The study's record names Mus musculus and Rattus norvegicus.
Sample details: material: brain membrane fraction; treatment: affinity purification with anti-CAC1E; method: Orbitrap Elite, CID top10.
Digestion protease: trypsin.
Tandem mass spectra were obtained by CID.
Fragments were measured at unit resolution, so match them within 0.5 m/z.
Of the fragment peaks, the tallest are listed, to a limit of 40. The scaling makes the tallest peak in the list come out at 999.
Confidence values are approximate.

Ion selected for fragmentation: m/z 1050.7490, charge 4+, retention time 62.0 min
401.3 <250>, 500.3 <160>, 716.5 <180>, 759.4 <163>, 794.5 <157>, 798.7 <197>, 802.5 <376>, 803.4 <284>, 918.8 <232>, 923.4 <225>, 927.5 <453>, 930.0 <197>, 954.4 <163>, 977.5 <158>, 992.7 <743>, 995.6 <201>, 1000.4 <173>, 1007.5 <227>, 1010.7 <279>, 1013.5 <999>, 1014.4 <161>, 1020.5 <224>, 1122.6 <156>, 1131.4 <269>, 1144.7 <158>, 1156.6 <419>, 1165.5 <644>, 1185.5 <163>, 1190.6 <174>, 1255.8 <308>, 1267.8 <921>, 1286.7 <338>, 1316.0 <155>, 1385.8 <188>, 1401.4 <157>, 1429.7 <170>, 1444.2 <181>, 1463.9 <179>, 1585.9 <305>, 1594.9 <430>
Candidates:
* SQKEELSPGGLC[Carbamidomethyl]PLVESTSEEAPC[Carbamidomethyl]GSGVAETPLSTDVPER: probable
Mass error: +3.5 ppm
Matched intensity: 32%
Cleavages seen: 9 of 39
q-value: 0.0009
Precursor neutral mass: 4198.967 Da
Identified fragments: {"y3": 401.3, "y4": 500.3, "y6": 716.5, "y22^2": 1144.7, "b7": 802.5, "b12": 1286.7, "b15^2": 798.7, "b19^2": 1000.4, "b22^2": 1165.5, "b10-H2O or y9-H2O": 995.6, "y9 or b10": 1013.5}